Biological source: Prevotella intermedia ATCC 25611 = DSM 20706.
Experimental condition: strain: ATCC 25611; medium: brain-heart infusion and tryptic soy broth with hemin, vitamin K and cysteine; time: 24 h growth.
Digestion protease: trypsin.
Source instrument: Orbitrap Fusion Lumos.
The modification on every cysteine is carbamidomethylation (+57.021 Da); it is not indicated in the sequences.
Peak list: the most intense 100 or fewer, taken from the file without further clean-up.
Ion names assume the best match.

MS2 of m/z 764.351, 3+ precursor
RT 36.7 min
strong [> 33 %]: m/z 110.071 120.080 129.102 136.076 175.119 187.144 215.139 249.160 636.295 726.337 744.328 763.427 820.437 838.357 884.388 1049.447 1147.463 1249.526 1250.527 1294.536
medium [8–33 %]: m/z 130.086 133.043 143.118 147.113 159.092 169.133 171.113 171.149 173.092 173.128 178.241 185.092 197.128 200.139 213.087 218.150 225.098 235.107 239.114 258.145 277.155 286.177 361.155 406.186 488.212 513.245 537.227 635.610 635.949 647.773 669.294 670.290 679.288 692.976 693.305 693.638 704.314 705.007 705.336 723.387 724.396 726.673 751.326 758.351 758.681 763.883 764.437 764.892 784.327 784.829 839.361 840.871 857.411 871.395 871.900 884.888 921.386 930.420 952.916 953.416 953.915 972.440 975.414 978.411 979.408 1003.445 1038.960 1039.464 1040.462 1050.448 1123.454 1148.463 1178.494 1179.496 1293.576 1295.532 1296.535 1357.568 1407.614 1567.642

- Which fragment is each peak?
  175.119 y1 +R | 406.186 y3 +AC | 537.227 y4 +M | 636.295 y5 +V | 751.326 y6 +D | 838.357 y7 +S | 975.414 y8 +H | 488.212 y8^2 | 1147.463 y10 +GD | 1294.536 y11 +F | 647.773 y11^2 | 1407.614 y12 +I | 704.314 y12^2 | 1567.642 y13 +C | 784.327 y13^2 | 840.871 y14^2 +L | 884.388 y15^2 +S | 952.916 y16^2 +H | 1003.445 y17^2 +T | 669.294 y17^3 | 1038.960 y18^2 +A | 692.976 y18^3 | 215.139 b2 +TI | 286.177 b3 +A | 724.396 b7 | 197.128 b2-18 | 187.144 a2 | 758.351 p-18^3 | 361.155 int. SLC | 110.071 imm(H) | 120.080 imm(F) | 133.043 imm(C(cam)) | 693.305 y18^3 13C | 693.638 y18^3 13C2 | 758.681 p-18^3 13C | 784.829 y13^2 13C | 839.361 y7 13C | 884.888 y15^2 13C | 953.416 y16^2 13C | 953.915 y16^2 13C2 | 1039.464 y18^2 13C | 1148.463 y10 13C | 1295.532 y11 13C | 1296.535 y11 13C2

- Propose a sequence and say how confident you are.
  TIATHSLCIFGDHSDVMACR
Chance of being right: 0.99